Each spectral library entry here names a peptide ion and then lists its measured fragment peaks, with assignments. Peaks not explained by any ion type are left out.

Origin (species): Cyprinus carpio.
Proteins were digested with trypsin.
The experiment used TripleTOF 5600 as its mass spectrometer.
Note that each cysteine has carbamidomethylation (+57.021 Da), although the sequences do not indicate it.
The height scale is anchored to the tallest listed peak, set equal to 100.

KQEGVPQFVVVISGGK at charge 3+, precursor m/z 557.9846
120.08 | 56% = b2-H2O 2+;
129.10 | 17% = y1-H2O;
147.11 | 9% = y1;
201.12 | 17% = int IS;
226.12 | 22% = int PQ;
315.13 | 9% = int QEG;
348.19 | 39% = y4;
444.26 | 13% = y9-H2O 2+;
461.27 | 35% = y5;
542.29 | 65% = b5;
560.35 | 26% = y6;
659.42 | 100% = y7;
767.41 | 39% = b7;
905.56 | 39% = y9;
914.47 | 26% = b8;
996.53 | 8% = b9-NH3;
1525.81 | 4% = b15
ID confidence: 0.99

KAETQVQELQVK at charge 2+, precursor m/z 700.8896
242.15 | 20% = int LQ;
246.18 | 41% = y2;
487.32 | 100% = y4;
657.34 | 39% = b6;
692.38 | 11% = parent-NH3 2+;
727.39 | 61% = y6-NH3;
744.41 | 59% = y6;
785.42 | 59% = b7;
971.56 | 39% = y8;
1027.54 | 41% = b9;
1072.61 | 78% = y9;
1155.60 | 59% = b10;
1201.64 | 78% = y10;
1272.67 | 78% = y11
ID confidence: 0.90
Also possible: KAESQLQELQVK, probability 0.05